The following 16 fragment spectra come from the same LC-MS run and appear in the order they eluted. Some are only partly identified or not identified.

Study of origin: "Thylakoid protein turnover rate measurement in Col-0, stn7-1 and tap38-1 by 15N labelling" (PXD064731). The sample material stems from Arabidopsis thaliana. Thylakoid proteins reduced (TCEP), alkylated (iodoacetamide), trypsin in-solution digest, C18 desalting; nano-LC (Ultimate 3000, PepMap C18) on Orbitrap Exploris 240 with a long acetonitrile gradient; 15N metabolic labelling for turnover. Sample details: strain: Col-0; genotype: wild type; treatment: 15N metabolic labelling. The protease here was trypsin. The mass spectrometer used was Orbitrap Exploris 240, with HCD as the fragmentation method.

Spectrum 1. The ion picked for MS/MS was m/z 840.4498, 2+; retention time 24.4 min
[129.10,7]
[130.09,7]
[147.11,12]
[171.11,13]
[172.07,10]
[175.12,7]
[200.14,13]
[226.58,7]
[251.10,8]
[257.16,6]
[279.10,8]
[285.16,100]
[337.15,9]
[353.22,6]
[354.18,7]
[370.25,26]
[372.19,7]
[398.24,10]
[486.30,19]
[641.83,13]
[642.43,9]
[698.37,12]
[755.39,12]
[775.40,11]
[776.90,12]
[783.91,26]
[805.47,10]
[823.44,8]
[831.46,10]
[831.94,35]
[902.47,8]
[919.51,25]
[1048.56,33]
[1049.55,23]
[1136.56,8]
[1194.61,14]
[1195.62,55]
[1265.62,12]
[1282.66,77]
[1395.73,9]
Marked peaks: [(129.10, "y1-H2O"), (130.09, "y1-NH3"), (147.11, "y1"), (171.11, "b2"), (172.07, "int(GN)"), (257.16, "a3"), (285.16, "b3"), (370.25, "a4"), (372.19, "int(GNLS)"), (398.24, "b4"), (486.30, "y4"), (641.83, "y10 2+"), (698.37, "y11 2+"), (755.39, "y12 2+"), (775.40, "y13-NH3 2+"), (783.91, "y13 2+"), (805.47, "y6"), (831.94, "parent-NH3 2+"), (919.51, "y7"), (1048.56, "y8"), (1195.62, "y9"), (1265.62, "y10-NH3"), (1282.66, "y10"), (1395.73, "y11")]
What it could be:
1. IGNLSFQ[Deamidated]NYRPNKK | 98%
Modified residues: deamidation on Q7; Elemental formula: C75H118N22O22; Precursor error: +3.5 ppm; Neutral mass: 1678.885 Da

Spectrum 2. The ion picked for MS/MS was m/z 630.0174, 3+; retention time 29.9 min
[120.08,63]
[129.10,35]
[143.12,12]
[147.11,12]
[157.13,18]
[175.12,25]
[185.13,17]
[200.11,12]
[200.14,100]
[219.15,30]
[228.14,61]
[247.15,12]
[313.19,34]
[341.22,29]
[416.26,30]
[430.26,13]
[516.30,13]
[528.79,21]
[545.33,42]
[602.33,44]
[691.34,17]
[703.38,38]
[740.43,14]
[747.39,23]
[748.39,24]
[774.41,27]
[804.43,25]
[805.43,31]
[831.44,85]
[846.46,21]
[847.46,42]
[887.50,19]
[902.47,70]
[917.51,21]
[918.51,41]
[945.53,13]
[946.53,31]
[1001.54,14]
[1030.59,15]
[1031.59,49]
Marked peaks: [(120.08, "immonium F"), (129.10, "b2 2+"), (175.12, "y1"), (200.11, "int(AGA)"), (228.14, "int(VAG)"), (602.33, "y6"), (703.38, "y7"), (740.43, "b7"), (774.41, "y8"), (831.44, "y9"), (887.50, "b8"), (902.47, "y10"), (1001.54, "y11")]
What it could be:
1. KKDPGTIFVAGATGQ[Deamidated]AGIR | 95%
Modified residues: deamidation on Q15; Elemental formula: C83H138N24O26; Precursor error: +4.7 ppm; Neutral mass: 1887.030 Da

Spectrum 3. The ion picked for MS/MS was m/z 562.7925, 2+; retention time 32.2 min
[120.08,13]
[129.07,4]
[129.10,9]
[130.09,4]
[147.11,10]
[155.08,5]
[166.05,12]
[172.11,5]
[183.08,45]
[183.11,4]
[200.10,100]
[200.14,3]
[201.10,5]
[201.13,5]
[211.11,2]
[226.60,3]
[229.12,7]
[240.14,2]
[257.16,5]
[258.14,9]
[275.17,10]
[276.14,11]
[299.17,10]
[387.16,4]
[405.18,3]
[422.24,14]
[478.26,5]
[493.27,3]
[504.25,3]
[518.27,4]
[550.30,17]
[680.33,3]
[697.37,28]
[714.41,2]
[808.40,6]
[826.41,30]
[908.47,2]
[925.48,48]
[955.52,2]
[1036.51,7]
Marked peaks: [(120.08, "immonium F"), (129.07, "int(GA)"), (129.10, "y1-H2O"), (130.09, "y1-NH3"), (147.11, "y1"), (172.11, "a2"), (183.08, "b2-NH3"), (200.10, "b2"), (211.11, "int(VE-H2O)"), (229.12, "int(VE)"), (257.16, "y2-H2O"), (258.14, "y2-NH3"), (275.17, "y2"), (276.14, "int(FQ)"), (299.17, "b3"), (405.18, "int(EFGA)"), (422.24, "y3"), (493.27, "y4"), (504.25, "int(QVEF)"), (518.27, "y9-H2O 2+"), (550.30, "y5"), (697.37, "y6"), (808.40, "y7-H2O"), (826.41, "y7"), (925.48, "y8"), (1036.51, "y9-NH3")]
What it could be:
1. AQVEFGAFQK | 99%
Modified residues: none; Elemental formula: C52H77N13O15; Precursor error: +3.8 ppm; Species: Arabidopsis thaliana; Neutral mass: 1123.570 Da

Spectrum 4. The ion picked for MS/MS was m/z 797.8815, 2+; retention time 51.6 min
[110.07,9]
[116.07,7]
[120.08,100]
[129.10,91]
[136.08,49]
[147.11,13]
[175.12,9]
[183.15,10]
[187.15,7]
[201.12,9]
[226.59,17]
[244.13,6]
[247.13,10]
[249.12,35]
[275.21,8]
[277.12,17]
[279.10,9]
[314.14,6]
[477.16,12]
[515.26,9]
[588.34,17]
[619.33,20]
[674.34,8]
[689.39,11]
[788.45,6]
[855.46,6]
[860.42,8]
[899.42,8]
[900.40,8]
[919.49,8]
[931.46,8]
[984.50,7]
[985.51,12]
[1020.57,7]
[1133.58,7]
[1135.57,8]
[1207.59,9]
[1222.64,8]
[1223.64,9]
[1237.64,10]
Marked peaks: [(120.08, "immonium F"), (175.12, "y1"), (674.34, "y6"), (860.42, "y7"), (931.46, "y8")]
What it could be:
1. QETTGFAWWAGNAR | 55%
2. anything else | 45%
Neutral mass: 1593.748 Da

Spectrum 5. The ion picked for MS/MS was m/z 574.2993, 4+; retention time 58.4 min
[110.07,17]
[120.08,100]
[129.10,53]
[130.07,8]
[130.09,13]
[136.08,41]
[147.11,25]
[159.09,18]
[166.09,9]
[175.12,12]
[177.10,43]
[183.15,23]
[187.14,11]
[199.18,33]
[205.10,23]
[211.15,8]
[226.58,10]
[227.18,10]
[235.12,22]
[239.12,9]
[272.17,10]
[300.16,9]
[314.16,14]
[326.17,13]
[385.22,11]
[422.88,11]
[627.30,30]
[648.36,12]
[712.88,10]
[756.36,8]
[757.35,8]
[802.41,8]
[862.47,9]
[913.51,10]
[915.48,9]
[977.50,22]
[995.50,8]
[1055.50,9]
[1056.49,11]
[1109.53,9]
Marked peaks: [(110.07, "immonium H"), (120.08, "immonium F"), (136.08, "immonium Y"), (175.12, "y1"), (177.10, "a2"), (183.15, "int(PL-CO)"), (205.10, "b2"), (211.15, "int(PL)"), (235.12, "int(PH)"), (300.16, "int(LDA)"), (314.16, "y5 2+"), (326.17, "int(PLD)"), (385.22, "b7 2+"), (627.30, "y5"), (1055.50, "y9"), (1056.49, "y9 M+1")]
What it could be:
1. GFELKPPPYPLDALEPHMSR | 90%
Modified residues: none; Elemental formula: C106H160N26O29S; Precursor error: +5.0 ppm; Neutral mass: 2293.168 Da

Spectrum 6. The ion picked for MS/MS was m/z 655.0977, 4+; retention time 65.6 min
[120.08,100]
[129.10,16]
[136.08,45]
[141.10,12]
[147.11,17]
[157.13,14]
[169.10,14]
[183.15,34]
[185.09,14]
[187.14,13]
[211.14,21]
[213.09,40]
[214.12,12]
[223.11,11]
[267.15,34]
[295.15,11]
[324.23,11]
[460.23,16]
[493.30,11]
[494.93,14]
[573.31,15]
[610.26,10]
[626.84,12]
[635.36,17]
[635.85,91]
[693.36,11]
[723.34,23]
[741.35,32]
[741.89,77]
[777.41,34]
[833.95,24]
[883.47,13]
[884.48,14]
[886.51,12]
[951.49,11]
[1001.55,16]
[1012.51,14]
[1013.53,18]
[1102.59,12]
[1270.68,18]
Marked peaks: [(120.08, "immonium F"), (129.10, "y1-H2O"), (136.08, "immonium Y"), (141.10, "int(AP-CO)"), (147.11, "y1"), (169.10, "int(AP)"), (183.15, "int(PI-CO)"), (185.09, "int(PD-CO)"), (211.14, "int(PI)"), (213.09, "int(PD)"), (223.11, "a2"), (324.23, "int(PIL)"), (494.93, "y13 3+"), (626.84, "y11-H2O 2+"), (635.85, "y11 2+"), (693.36, "y12 2+"), (723.34, "b6-H2O"), (741.35, "b6"), (741.89, "y13 2+"), (777.41, "y14 2+"), (833.95, "y15 2+"), (886.51, "y7"), (951.49, "b8"), (1001.55, "y8"), (1102.59, "y9"), (1270.68, "y11")]
What it could be:
1. YSEITFPILAPDPATN[Deamidated]KDVHFLK | 90%
Modified residues: deamidation on N16; Elemental formula: C123H185N27O36; Precursor error: +5.4 ppm; Neutral mass: 2616.362 Da

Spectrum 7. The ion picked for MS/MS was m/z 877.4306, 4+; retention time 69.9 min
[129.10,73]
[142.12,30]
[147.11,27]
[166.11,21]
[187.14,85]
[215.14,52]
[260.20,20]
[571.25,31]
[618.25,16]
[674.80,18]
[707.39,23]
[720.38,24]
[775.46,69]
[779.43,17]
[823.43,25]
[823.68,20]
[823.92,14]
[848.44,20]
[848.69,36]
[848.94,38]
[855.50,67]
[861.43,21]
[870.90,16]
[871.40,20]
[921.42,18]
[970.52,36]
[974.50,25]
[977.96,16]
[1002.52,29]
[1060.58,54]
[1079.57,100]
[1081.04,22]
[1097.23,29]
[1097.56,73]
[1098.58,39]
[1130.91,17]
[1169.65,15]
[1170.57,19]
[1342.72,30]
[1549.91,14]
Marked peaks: [(166.11, "y2 2+"), (618.25, "b11 2+"), (674.80, "b12 2+"), (779.43, "y13 2+"), (974.50, "y16 2+"), (1079.57, "y18 2+")]
What it could be:
1. KM[Oxidation]DNC[Carbamidomethyl]KPC[Carbamidomethyl]GGAIPLC[Carbamidomethyl]MVGEFNLPLDIIDRR as its M+1 isotope | 55%
2. anything else | 45%
Neutral mass: 3505.693 Da (M+1 peak)

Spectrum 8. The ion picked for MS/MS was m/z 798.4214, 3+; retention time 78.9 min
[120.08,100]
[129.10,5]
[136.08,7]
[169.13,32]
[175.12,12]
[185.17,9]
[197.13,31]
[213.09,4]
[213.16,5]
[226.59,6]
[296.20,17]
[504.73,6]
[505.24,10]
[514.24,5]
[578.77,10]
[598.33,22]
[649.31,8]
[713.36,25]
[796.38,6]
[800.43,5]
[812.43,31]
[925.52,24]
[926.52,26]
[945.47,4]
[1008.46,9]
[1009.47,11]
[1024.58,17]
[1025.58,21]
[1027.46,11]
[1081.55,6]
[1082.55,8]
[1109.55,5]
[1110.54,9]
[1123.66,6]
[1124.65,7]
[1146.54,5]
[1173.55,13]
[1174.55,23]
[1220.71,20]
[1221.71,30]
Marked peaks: [(120.08, "immonium F"), (169.13, "int(PV-CO)"), (175.12, "y1"), (185.17, "int(VL-CO)"), (197.13, "int(PV)"), (213.16, "int(VL)"), (296.20, "int(PVV)"), (504.73, "b8-H2O 2+"), (598.33, "y6"), (649.31, "b5"), (713.36, "y7"), (796.38, "b6"), (812.43, "y8"), (925.52, "y9"), (926.52, "y9 M+1"), (1008.46, "b8-H2O"), (1009.47, "b8-H2O M+1"), (1024.58, "y10"), (1025.58, "y10 M+1"), (1109.55, "b9-CH4SO"), (1123.66, "y11"), (1124.65, "y11 M+1"), (1173.55, "b9"), (1220.71, "y12"), (1221.71, "y12 M+1")]
What it could be:
1. RM[Oxidation]PTFFETFPVVLVDGD[Dehydrated]GIVR | 80%
2. anything else | 20%
Neutral mass: 2392.242 Da

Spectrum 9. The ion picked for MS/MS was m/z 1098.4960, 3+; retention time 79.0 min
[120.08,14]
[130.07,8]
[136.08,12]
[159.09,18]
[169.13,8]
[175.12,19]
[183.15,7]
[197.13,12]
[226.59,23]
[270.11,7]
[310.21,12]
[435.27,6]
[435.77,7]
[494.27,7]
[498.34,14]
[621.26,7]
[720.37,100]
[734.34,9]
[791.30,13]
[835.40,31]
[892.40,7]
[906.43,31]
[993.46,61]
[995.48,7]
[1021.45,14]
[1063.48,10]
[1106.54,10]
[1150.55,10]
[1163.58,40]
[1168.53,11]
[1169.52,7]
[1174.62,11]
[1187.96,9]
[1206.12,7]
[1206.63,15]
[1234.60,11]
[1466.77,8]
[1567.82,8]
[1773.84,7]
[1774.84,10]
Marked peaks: [(120.08, "immonium F"), (136.08, "immonium Y"), (159.09, "immonium W"), (175.12, "y1"), (270.11, "int(PGD)"), (494.27, "y4"), (621.26, "b6"), (720.37, "y6"), (734.34, "b7"), (835.40, "b8"), (892.40, "b9"), (906.43, "y8"), (993.46, "y9"), (1021.45, "b10"), (1063.48, "y20 2+"), (1106.54, "y10"), (1163.58, "y11"), (1168.53, "b11"), (1234.60, "y12")]
What it could be:
1. GESPSYLTGEFPGDYGWDTAGLSADPETFAR | 90%
Modified residues: none; Elemental formula: C147H205N35O52; Precursor error: +5.7 ppm; Neutral mass: 3292.466 Da

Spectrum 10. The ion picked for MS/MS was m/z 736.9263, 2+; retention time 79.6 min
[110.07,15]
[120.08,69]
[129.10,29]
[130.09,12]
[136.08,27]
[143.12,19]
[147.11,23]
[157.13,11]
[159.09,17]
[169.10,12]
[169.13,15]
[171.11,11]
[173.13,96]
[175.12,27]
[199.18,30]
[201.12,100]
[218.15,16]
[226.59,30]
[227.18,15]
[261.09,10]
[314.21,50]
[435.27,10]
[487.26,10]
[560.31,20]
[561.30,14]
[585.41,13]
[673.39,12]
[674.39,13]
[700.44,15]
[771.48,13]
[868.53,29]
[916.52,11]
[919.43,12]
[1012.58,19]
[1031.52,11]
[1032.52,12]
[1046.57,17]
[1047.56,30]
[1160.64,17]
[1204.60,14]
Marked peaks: [(129.10, "y1-H2O"), (130.09, "y1-NH3"), (147.11, "y1"), (173.13, "a2"), (201.12, "b2"), (218.15, "y2"), (314.21, "b3"), (487.26, "int(LIME)"), (560.31, "y5"), (673.39, "y6")]
What it could be:
1. TVLIMELINN[Deamidated]IAK | 50%
2. TVLIMELIN[Deamidated]NIAK | 45%
The site of the modification is ambiguous.
Species: Arabidopsis thaliana; Neutral mass: 1471.838 Da

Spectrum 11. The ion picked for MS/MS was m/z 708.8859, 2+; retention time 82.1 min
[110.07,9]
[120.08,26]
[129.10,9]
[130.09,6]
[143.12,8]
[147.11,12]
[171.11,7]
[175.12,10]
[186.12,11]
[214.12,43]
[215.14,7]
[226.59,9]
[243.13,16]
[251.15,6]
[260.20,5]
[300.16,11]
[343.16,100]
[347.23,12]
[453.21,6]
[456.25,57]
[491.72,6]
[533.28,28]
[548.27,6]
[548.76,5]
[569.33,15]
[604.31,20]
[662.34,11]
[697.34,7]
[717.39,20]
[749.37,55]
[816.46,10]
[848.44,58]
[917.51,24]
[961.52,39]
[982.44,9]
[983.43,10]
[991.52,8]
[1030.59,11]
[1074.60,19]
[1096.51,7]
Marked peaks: [(129.10, "y1-H2O"), (130.09, "y1-NH3"), (147.11, "y1"), (186.12, "a2"), (214.12, "b2"), (215.14, "int(LE-CO)"), (243.13, "int(LE)"), (260.20, "y2"), (343.16, "b3"), (347.23, "y3"), (456.25, "b4"), (569.33, "b5"), (662.34, "y6"), (749.37, "y7"), (848.44, "y8"), (961.52, "y9"), (1074.60, "y10")]
What it could be:
1. [Carbamyl]-GLELLVSEGESIK | 90%
Modified residues: carbamylation on the N-terminus; Elemental formula: C61H105N15O23; Precursor error: +4.6 ppm; Neutral mass: 1415.757 Da

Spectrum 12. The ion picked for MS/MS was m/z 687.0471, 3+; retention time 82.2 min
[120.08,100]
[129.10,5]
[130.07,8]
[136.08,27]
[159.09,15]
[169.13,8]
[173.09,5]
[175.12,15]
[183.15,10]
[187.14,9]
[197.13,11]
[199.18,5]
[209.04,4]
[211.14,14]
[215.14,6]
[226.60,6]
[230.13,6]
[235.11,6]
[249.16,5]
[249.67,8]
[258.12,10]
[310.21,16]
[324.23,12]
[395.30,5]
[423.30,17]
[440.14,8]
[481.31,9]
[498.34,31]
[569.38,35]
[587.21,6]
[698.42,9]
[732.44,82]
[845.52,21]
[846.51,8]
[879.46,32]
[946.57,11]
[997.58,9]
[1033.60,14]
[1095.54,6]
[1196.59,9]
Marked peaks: no assignments
What it could be: no confident match
Neutral mass: 2058.119 Da

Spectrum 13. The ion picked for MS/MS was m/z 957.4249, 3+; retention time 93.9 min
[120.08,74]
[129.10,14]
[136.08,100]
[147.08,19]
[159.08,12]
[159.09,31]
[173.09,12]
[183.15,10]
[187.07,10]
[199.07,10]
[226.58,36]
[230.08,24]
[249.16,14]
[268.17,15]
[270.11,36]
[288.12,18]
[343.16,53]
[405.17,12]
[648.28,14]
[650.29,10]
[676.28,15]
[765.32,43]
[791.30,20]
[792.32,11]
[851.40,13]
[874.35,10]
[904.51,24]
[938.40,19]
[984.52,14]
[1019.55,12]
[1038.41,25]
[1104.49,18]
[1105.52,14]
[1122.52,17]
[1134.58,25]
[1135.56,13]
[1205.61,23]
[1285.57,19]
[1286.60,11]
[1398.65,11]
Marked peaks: [(120.08, "immonium F"), (136.08, "immonium Y"), (147.08, "y2"), (159.09, "immonium W"), (249.16, "a2"), (268.17, "int(LGP)"), (270.11, "int(PGD)"), (288.12, "int(TGE)"), (676.28, "int(PGDYGW)"), (851.40, "b8"), (1038.41, "y10"), (1104.49, "b11-H2O"), (1122.52, "b11"), (1285.57, "b12"), (1398.65, "b13")]
What it could be:
1. YLGPFSGESPSYLTGEFPGDYGWDTAG | 60%
2. anything else | 40%
Neutral mass: 2869.253 Da

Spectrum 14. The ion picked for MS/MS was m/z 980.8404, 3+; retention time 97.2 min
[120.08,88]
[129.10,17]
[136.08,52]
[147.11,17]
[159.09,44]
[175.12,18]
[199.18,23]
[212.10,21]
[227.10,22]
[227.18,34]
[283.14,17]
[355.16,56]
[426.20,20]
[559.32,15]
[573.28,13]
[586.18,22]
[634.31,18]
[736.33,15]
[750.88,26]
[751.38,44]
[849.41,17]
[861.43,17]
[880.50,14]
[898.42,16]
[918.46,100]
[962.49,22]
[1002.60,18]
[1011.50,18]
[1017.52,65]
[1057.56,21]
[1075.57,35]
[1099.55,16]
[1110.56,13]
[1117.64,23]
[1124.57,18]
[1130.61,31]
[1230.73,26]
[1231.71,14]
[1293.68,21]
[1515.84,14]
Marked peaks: [(120.08, "immonium F"), (129.10, "y1-H2O"), (136.08, "immonium Y"), (147.11, "y1"), (199.18, "a2"), (227.10, "int(PE)"), (227.18, "b2"), (355.16, "int(PEQ)"), (426.20, "int(PEQA)"), (634.31, "y6"), (861.43, "y8"), (918.46, "y9"), (962.49, "b9"), (1017.52, "y10"), (1057.56, "b10-H2O"), (1075.57, "b10"), (1130.61, "y11"), (1293.68, "y12")]
What it could be:
1. LILSGEFDSLPEQAFYLVGNIDEATAK | 90%
Modified residues: none; Elemental formula: C134H206N30O44; Precursor error: +6.4 ppm; Species: Arabidopsis thaliana; Neutral mass: 2939.499 Da

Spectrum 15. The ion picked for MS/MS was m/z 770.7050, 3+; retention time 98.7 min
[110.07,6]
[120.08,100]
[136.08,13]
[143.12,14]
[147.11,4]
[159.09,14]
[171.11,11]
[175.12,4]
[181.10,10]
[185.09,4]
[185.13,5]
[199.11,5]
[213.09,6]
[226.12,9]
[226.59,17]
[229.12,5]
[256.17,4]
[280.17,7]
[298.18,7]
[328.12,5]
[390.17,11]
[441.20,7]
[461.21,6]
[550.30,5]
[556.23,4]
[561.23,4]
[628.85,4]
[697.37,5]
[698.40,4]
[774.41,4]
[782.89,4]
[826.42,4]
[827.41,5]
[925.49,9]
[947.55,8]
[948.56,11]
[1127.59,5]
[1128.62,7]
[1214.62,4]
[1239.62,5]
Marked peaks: [(120.08, "immonium F"), (143.12, "int(GI-CO)"), (147.11, "y1"), (171.11, "int(GI)"), (185.09, "int(DP-CO)"), (213.09, "int(DP)"), (229.12, "int(ID)"), (328.12, "int(DPD)"), (390.17, "b3"), (441.20, "int(IDPD)"), (461.21, "b4"), (550.30, "y5"), (697.37, "y6"), (782.89, "y14 2+"), (826.42, "y7"), (925.49, "y8"), (1239.62, "y11")]
What it could be:
1. [Formyl]-DVFAGIDPDLDAQVEFGAFQK | 35%
2. anything else | 65%
Neutral mass: 2309.093 Da

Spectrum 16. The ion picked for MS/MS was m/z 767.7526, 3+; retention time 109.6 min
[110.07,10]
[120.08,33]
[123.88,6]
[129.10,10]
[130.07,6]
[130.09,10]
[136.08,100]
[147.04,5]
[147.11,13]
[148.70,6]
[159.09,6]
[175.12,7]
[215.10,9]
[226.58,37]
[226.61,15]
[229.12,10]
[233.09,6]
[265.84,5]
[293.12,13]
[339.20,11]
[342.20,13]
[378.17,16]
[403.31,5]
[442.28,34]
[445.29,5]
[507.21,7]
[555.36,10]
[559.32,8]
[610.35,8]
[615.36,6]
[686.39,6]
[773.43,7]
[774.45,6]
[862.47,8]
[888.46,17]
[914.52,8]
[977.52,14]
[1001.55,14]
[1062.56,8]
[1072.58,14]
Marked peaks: [(136.08, "immonium Y"), (175.12, "y1"), (215.10, "b2"), (229.12, "int(ID)"), (293.12, "int(YE)"), (339.20, "int(PLQ)"), (378.17, "b3"), (442.28, "y4"), (507.21, "b4"), (555.36, "y5"), (773.43, "y7"), (888.46, "y8"), (1001.55, "y9"), (1072.58, "y10")]
What it could be:
1. [Formyl]-SVYEPLQTGLIAIDSMIPIGR | 85%
2. anything else | 15%
Modified residues: formylation on the N-terminus; Elemental formula: C103H169N25O32S; Precursor error: +11.9 ppm; Species: Arabidopsis thaliana; Neutral mass: 2300.236 Da